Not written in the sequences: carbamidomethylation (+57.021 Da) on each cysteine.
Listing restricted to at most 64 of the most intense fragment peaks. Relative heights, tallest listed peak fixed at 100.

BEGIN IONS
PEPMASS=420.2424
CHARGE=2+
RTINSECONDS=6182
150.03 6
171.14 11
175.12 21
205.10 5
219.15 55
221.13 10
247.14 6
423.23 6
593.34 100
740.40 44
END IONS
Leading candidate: VFGITFR
Confidence in the match: probable
Formula: C41H62N10O9
Mass error: +0.1 ppm
Bonds covered: 4 of 6
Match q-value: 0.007
Neutral mass: 838.470 Da
Assignments: 175.12 -> y1, 205.10 -> int FG, 219.15 -> a2, 247.14 -> b2, 423.23 -> y3, 593.34 -> y5, 740.40 -> y6

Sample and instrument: Enzyme used for proteolysis: trypsin. MS/MS acquired on Q Exactive.